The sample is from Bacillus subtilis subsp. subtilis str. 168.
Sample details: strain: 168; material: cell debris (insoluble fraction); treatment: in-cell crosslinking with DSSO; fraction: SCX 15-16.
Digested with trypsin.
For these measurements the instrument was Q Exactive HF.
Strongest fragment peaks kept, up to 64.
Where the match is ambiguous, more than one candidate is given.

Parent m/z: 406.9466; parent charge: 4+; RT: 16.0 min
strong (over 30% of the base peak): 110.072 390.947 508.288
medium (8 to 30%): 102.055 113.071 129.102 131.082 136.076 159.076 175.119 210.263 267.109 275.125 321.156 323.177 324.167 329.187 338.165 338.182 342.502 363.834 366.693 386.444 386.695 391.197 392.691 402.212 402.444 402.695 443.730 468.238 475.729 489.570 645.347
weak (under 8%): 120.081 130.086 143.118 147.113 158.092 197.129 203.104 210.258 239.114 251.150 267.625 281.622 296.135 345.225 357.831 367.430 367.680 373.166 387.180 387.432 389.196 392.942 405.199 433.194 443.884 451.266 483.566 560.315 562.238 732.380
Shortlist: {"GTHHELM[+15.9949]ASHGLYR": "secure, 99%"}
Mods: oxidation on M7
Molecular formula: C69H105N23O21S
Explained intensity: 73%
Bonds covered: 13 of 13
From protein: Multidrug resistance ABC transporter ATP-binding/permease protein BmrA (bmrA, O06967)
Position in protein: 558-571
Organism: Bacillus subtilis
Observed mass: 1623.757 Da
Order taken from the database: none
Peak identities:
y1 175.12
y2 338.18
y3 451.27
y4 508.29
y5 645.35
y5^2 323.18
y6 732.38
y6^2 366.69
y7^2 402.21
y8^2 475.73
y11^3 443.88
y12^3 489.57
y12^4 367.43
y13^4 392.69
b2 159.08
b3 296.14
b4 433.19
b5 562.24
b5^2 281.62
b6^2 338.17
b10^3 373.17
y1-NH3 158.09
y2-NH3 321.16
y8-CH4SO^2 443.73
a2 131.08
a4 405.20
precursor-CH4SO^4 390.95
precursor-H2O^4 402.44
precursor-NH3^4 402.70
TH internal 239.11
HE internal 267.11
HH internal 275.13
immonium E 102.06
immonium H 110.07
immonium Y 136.08
y12^4+i 367.68
precursor-CH4SO^4+i 391.20
y13^4+i 392.94